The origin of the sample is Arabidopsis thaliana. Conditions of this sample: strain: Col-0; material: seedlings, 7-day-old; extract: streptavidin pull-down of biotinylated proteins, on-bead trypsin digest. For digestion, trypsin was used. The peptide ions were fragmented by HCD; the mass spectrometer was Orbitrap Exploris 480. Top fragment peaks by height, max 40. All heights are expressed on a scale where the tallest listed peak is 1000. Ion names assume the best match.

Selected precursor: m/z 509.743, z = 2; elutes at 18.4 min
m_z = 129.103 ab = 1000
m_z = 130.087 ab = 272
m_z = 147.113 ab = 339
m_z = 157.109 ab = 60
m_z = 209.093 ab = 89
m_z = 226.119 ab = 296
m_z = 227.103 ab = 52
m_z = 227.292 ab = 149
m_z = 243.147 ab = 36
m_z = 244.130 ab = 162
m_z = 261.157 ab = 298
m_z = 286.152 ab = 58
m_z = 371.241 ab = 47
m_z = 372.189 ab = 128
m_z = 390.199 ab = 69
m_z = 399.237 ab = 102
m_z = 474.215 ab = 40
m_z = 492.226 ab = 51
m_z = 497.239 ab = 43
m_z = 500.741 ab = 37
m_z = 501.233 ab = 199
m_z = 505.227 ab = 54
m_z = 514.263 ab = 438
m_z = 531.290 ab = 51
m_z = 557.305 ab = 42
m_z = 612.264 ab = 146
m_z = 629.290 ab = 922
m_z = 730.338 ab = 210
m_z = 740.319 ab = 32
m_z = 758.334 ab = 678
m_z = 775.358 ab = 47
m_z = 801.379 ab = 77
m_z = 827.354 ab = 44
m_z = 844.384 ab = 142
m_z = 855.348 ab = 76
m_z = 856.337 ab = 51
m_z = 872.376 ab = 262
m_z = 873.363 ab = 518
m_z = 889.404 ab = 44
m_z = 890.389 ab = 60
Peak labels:
147.113  y1 +K
261.157  y2 +N
390.199  y3 +E
505.227  y4 +D
286.152  b2 +RE
399.237  b3 +I
514.263  b4 +D
629.290  b5 +D
758.334  b6 +E
872.376  b7 +N
129.103  y1-H2O
130.087  y1-NH3
243.147  y2-H2O
244.130  y2-NH3
372.189  y3-H2O
497.239  b4-NH3
612.264  b5-NH3
740.319  b6-H2O
855.348  b7-NH3
371.241  a3
730.338  a6
844.384  a7
500.741  p-H2O 2+
501.233  p-NH3 2+
Rank 1: REIDDENK
Estimated confidence: 0.99
Competing matches: n/a
Chemical formula: C40H67N13O18 | Calculated monoisotopic mass: 1017.4727 Da | Matched intensity: 77% | Bond coverage: 6 of 7 | Measured neutral mass: 1017.471 Da | Order not fixed by the main ion series: R1-E2